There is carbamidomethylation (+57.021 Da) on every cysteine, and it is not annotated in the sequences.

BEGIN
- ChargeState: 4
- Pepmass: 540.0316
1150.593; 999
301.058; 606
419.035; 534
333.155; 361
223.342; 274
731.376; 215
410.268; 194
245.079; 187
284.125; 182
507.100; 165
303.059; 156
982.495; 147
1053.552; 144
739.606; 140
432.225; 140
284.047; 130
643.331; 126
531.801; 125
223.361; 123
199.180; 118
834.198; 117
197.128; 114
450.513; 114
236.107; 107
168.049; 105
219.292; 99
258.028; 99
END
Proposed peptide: NFAVIEGYIPADMEGKFKK 90%
Modifications: none
Chemical formula: C100H153N23O28S
Theoretical neutral mass: 2156.0976 Da
Matched intensity: 38%
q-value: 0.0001
Organism: Nitrososphaera viennensis
Neutral mass: 2156.097 Da
Order not fixed by the main ion series: N1-A3, I5-G7, Y8-I9, D12-K19
Peaks accounted for:
  982.495 y8
  1053.552 y9
  1150.593 y10
  333.155 b3
  432.225 b4
  731.376 b7
  284.125 int. PAD

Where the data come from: The sample comes from Nitrososphaera viennensis EN76. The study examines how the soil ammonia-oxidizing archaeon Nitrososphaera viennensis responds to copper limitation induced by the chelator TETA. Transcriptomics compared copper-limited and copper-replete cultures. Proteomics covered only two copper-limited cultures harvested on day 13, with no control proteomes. Experimental condition: strain: EN76; material: cells; treatment: copper limitation (TETA chelator); time: 13 days; extract: TRIzol protein extract. Enzyme used for proteolysis: trypsin. Acquired on Q Exactive Plus. Peaks come from MaxQuant's processed lists, in which most multiply charged fragments are given as 1+.